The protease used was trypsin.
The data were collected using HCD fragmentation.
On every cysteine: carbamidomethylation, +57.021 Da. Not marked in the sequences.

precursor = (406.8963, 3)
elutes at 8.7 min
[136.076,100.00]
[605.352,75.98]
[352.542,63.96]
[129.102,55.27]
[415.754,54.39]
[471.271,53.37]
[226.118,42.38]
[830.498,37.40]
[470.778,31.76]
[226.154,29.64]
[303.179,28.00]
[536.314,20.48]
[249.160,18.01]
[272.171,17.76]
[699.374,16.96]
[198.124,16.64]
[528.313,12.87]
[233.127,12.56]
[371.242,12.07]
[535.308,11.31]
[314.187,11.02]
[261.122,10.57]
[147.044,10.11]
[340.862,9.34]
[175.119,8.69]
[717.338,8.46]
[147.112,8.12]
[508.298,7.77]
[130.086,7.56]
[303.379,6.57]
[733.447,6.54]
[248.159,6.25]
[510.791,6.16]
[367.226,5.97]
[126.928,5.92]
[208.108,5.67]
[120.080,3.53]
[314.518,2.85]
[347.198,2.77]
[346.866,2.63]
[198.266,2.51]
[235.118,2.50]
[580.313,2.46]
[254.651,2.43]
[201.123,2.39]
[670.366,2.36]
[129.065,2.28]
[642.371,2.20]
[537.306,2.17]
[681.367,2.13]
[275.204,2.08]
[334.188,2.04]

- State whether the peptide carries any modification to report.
  None.

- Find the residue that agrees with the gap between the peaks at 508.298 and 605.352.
  Gap 97.054: proline (P), residue mass 97.053.

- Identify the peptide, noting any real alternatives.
  YPQPKPHVPR
Certainty: secure, 99%

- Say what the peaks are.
  136.076 imm(Y) | 605.352 y5 | 352.542 y9 3+ | 415.754 y7 2+ | 471.271 y8-NH3 2+ | 226.118 internal PQ | 830.498 y7 | 226.154 internal PK | 303.179 y5 2+ | 272.171 y2 | 198.124 internal PQ-CO | 528.313 y9 2+ | 233.127 a2 | 371.242 y3 | 261.122 b2 | 175.119 y1 | 508.298 y4 | 733.447 y6 | 367.226 y6 2+ | 235.118 internal PH | 254.651 y4 2+ | 334.188 internal PHV